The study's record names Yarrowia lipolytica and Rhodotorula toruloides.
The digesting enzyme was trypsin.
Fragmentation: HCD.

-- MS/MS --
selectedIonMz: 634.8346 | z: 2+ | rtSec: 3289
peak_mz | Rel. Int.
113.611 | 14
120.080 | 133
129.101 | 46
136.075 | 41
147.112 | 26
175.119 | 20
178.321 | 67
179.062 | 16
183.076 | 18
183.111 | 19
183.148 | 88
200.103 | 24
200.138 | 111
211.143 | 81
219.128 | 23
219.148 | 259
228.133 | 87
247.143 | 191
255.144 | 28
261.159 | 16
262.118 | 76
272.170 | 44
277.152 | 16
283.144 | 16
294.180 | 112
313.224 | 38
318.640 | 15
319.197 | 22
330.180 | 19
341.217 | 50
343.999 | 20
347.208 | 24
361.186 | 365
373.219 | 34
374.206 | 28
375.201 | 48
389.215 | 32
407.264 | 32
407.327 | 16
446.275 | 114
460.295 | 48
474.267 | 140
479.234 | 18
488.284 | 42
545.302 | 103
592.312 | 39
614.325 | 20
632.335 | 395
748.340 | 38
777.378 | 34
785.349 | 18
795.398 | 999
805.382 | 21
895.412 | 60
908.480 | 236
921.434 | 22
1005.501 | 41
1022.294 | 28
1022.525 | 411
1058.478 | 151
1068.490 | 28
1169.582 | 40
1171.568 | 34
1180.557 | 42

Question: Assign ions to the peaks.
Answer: y_1 (175.119) | y_2 (272.170) | y_3 (373.219) | y_5 (545.302) | y_6 (632.335) | y_8 (908.480) | y_9 (1022.525) | y_10 (1169.582) | b_2 (247.143) | b_3 (361.186) | b_4 (474.267) | b_7 (795.398) | y_2-NH3 (255.144) | y_6-H2O (614.325) | y_9-NH3 (1005.501) | a_2 (219.148) | a_4 (446.275) | internal-NI-CO (200.138) | internal-NI (228.133) | internal-FN (262.118) | internal-IY (277.152) | internal-FNI (375.201) | imm. F (120.080) | imm. Y (136.075)

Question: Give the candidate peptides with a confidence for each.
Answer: VFNIYSATTPR
Reliability: 99%
Runners-up: nothing close

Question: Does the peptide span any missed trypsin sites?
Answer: There are none.